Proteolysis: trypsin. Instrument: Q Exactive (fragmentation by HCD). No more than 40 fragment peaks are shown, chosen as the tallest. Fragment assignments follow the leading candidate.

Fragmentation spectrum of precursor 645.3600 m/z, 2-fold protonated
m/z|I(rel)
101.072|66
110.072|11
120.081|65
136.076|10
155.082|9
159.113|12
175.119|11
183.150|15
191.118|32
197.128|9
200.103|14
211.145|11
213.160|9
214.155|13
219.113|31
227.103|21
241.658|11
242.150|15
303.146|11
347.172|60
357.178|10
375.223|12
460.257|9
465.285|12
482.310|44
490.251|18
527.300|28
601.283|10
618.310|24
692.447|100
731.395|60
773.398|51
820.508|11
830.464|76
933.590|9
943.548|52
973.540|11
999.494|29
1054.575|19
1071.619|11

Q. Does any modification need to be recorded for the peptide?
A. No modifications to list.

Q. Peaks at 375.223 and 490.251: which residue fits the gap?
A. gap=115.028; residue=aspartate (D); residue mass=115.027

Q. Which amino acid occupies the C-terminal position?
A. Lysine [K].

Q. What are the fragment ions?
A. immonium Q 101.072 | immonium F 120.081 | a2 191.118 | int AQ 200.103 | int IV 213.160 | int QI-CO 214.155 | b2 219.113 | int QI 242.150 | b3 347.172 | int LQD 357.178 | y3 375.223 | b4 460.257 | y4 490.251 | y9-H2O++ 527.300 | y5-NH3 601.283 | y5 618.310 | y6 731.395 | y7 830.464 | y8 943.548 | y9-NH3 1054.575

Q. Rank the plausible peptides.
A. FAQIVLQDLDK
Estimated confidence: 0.99

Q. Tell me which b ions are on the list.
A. b2, b3 and b4.

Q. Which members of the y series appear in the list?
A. y3, y4, y5, y6, y7 and y8.